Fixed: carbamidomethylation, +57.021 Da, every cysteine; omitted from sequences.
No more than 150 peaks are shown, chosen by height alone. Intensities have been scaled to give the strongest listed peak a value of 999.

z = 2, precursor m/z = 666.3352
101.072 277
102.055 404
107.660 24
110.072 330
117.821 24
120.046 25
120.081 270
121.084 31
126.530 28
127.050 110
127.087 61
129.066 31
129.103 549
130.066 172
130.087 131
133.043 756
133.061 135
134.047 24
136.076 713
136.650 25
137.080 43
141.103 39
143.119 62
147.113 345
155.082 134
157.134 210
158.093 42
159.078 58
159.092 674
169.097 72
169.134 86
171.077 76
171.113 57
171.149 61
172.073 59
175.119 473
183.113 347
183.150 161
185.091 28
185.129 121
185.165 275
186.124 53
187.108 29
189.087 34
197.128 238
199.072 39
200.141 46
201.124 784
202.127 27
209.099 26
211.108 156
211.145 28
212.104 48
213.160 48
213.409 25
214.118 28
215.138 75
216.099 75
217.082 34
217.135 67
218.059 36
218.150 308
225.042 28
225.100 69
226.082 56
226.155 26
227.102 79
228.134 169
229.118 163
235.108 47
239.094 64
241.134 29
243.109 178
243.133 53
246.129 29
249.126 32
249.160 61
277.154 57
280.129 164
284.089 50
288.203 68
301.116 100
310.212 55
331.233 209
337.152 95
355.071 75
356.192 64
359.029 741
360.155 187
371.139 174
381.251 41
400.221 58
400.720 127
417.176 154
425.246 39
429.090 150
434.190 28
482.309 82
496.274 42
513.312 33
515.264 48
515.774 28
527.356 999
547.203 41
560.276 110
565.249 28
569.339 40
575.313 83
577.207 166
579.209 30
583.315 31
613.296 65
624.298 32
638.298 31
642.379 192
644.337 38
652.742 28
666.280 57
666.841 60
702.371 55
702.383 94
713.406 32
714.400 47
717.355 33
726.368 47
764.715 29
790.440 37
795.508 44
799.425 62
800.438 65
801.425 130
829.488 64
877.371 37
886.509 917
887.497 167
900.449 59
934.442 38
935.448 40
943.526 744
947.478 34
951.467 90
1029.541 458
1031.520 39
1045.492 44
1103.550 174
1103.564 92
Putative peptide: EVCGPFDPVIAK (0.99)
Chemical formula: C60H94N14O18S; Calculated mass: 1330.6591 Da; Matched intensity: 40%; Bonds covered: 8 of 11; From protein: Nucleoside diphosphate kinase, putative (Tb04.2L9.1240, Q581Q9); Protein positions: 294-305; Taxon: Trypanosoma brucei; Precursor neutral mass: 1330.656 Da; Residues whose order the peaks leave open: E1-V2, P5-F6, P8-V9
What each peak is: y1 147.11, y2 218.15, y3 331.23, y5 527.36, y6 642.38, y8 886.51, y9 943.53, y10 1103.55, b2 229.12, y1-H2O 129.10, y1-NH3 130.09, y2-H2O 200.14, b2-H2O 211.11, b3-H2O 371.14, a1 102.06, a2 201.12, internal PVI 310.21, internal PFD 360.16, internal PVIA 381.25, internal GPFD 417.18, imm. F 120.08, imm. C(cam) 133.04, imm. F M+1 121.08, imm. C(cam) M+1 134.05, a2 M+1 202.13

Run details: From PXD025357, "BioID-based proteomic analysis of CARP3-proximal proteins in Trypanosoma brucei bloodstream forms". Species sampled: Trypanosoma brucei. Recorded for this sample: material: cells; time: bloodstream form. Proteolysis was carried out with trypsin. MS used: Q Exactive. Charge deconvolution was applied to those fragments whose charge was readable.